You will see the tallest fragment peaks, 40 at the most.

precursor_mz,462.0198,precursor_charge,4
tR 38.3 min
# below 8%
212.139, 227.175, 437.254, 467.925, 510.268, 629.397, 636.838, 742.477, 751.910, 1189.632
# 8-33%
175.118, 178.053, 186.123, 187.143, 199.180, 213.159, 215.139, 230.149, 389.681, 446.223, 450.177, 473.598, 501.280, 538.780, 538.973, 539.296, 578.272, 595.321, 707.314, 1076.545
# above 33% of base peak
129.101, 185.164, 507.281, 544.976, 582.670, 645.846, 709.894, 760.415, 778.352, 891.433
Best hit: VLITKTLGKIAEKC[Carbamidomethyl]DR - very high
Elemental formula: C80H145N23O24S
Theoretical neutral mass: 1844.0554 Da
Error: -2.8 ppm
Matched intensity: 87%
Bond coverage: 14 of 15
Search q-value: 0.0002
From protein: Secretoglobin family 1D member 1 (SCGB1D1, O95968)
Location: 75-90
Observed mass: 1844.050 Da
Order not fixed by the main ion series: C14-D15
Peaks accounted for: y1 175.118; a2 185.164; int GK 186.123; int IT-CO 187.143; int LI-CO 199.180; int TK-H2O 212.139; b2 213.159; int IT 215.139; int LI 227.175; int TK 230.149; y6^2+ 389.681; y15^4+ 437.254; y7^2+ 446.223; y3 450.177; y12^3+ 473.598; y13^3+ 507.281; y8^2+ 510.268; y9^2+ 538.780; y14^3+ 544.976; y4 578.272; y15^3+ 582.670; y10^2+ 595.321; y11-H2O^2+ 636.838; y11^2+ 645.846; y5 707.314; y12^2+ 709.894; y13-NH3^2+ 751.910; y13^2+ 760.415; y6 778.352; y7 891.433; y9 1076.545; y10 1189.632

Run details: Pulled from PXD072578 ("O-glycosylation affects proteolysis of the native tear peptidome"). In terms of species, the sample is from Homo sapiens. Recorded for this sample: material: tear fluid; extract: endogenous peptides (10 kDa filtrate). The spectra come from peptides that were not subjected to protease digestion. Spectra were acquired by HCD fragmentation; the instrument was Orbitrap Eclipse.